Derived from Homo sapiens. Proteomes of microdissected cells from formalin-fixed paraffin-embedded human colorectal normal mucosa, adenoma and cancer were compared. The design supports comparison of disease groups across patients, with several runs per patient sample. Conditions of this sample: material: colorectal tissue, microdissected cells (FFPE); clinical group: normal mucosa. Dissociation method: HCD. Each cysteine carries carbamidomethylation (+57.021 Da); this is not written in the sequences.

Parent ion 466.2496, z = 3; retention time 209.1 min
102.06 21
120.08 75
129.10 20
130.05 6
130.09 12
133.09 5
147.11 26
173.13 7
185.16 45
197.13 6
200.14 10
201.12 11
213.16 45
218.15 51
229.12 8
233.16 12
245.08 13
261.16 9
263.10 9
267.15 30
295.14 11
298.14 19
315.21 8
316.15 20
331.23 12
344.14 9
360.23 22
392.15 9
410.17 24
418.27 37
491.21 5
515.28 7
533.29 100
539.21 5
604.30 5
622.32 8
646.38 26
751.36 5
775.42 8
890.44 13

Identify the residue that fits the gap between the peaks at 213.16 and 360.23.
The step is 147.07; phenylalanine (F) has residue mass 147.07 and matches it.

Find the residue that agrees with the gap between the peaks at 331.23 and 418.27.
The two peaks differ by 87.04; this matches serine (S), residue mass 87.03.

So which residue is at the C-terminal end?
Lysine, symbol K.

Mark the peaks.
mz,ion
147.11,y1 +K
218.15,y2 +A
331.23,y3 +I
418.27,y4 +S
533.29,y5 +D
267.15,y5^2
646.38,y6 +L
775.42,y7 +E
890.44,y8 +D
213.16,b2 +VL
360.23,b3 +F
622.32,b5 +FD
129.10,y1-H2O
130.09,y1-NH3
200.14,y2-H2O
201.12,y2-NH3
515.28,y5-H2O
185.16,a2
229.12,internal LD
233.16,internal LF-CO
245.08,internal DE
261.16,internal LF
263.10,internal FD
295.14,internal FF
298.14,internal LDS-H2O
316.15,internal LDS
392.15,internal FDE
410.17,internal FFD
539.21,internal FFDE
102.06,imm E
120.08,imm F

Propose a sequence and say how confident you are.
{"VLFFDELDSIAK": "99%"}

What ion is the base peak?
The m/z 533.29 peak is y5, meaning the last 5 residues (DSIAK), charge 1+.

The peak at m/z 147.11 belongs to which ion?
m/z 147.11 is assigned as y1, that is, the last residue (K), charge 1+.